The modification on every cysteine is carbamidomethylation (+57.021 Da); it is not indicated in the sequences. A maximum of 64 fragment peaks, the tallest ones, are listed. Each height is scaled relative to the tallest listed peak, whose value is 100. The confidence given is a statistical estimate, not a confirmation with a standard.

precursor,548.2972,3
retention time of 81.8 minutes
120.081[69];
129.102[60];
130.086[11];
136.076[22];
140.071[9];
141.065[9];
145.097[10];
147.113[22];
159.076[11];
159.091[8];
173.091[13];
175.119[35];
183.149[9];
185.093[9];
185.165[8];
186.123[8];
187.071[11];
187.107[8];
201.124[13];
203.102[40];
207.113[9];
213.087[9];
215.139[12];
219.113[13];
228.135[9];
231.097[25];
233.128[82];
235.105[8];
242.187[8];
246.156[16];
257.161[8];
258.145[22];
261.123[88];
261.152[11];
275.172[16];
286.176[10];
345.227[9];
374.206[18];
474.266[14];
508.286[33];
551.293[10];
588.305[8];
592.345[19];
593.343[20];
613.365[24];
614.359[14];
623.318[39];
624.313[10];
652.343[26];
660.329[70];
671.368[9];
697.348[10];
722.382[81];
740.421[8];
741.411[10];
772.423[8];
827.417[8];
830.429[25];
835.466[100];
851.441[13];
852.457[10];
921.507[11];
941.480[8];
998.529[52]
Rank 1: TALVTGAAQGIGEEVAR
Confidence: high
Close rivals: none
Modifications: none
Chemical formula: C69H119N21O25
Precursor error: +0.7 ppm
Intensity explained: 15%
Protein: 2,3-dihydro-2,3-dihydroxybenzoate dehydrogenase (BATR1942_13820, A0ABN3ZC78)
Location: 10-26
Neutral mass: 1641.870 Da
Order not shown by the fragments: T1-A2, V4-Q9, G10-I11, G12-E13
Fragment matches: a(2)+ (145.097), b(2)+ (173.091), y(1)+ (175.119), y(2)+ (246.156), b(3)+ (286.176), y(3)+ (345.227), y(4)+ (474.266), y(6)+ (660.329), y(8)+ (830.429), b(10)-H2O+ (852.457)

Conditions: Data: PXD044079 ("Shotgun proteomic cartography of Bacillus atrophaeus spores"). Sample source (organism): Bacillus atrophaeus ATCC 9372. The sample: strain: ATCC 9372; material: spores; extract: SDS-PAGE single band, trypsin digest. Protease used: trypsin. Tandem mass spectra were obtained on Q Exactive HF.